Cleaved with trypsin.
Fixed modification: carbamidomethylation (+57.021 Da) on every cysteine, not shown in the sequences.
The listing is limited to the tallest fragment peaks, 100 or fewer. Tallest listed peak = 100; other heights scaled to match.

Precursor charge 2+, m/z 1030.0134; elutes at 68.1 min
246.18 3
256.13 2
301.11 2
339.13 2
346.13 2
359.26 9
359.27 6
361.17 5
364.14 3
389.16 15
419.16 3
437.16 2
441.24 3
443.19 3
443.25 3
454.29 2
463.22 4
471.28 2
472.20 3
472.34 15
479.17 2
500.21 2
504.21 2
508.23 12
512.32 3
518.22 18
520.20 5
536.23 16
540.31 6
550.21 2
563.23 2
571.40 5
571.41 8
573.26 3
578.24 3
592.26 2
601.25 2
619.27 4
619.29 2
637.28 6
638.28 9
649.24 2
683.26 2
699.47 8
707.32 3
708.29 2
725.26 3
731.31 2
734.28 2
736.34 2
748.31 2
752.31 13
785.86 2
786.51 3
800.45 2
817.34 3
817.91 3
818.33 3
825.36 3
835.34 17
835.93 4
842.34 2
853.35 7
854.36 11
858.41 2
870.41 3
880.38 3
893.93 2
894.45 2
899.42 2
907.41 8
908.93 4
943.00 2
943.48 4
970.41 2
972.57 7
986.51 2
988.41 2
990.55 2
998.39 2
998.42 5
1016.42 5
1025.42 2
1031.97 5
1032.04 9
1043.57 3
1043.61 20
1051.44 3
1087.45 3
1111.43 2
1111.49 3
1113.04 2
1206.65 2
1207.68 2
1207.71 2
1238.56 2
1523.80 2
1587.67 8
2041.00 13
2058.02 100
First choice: SSVDFTDTYADASQVIIVK
ID confidence: 99%
PTMs: none
Theoretical neutral mass: 2058.0157 Da
Precursor error: -1.7 ppm
Share of listed intensity explained: 40%
Bonds covered: 15 of 18
Residues the ladder does not order: V3-D4, D11-A12, V18-K19
Fragment matches:
246.18  y2
256.13  b3-H2O
359.27  y3
361.17  a4
389.16  b4
463.22  int VDFT
472.34  y4
479.17  int DFTD
518.22  b5-H2O
536.23  b5
571.41  y5
619.27  b6-H2O
637.28  b6
699.47  y6
734.28  b7-H2O
752.31  b7
786.51  y7
825.36  a8
835.34  b8-H2O
835.93  y15^2
853.35  b8
943.00  y17^2
972.57  y9
986.51  y18^2
988.41  a9
998.42  b9-H2O
1016.42  b9
1043.61  y10
1087.45  b10
1206.65  y11
1523.80  y14
1587.67  b15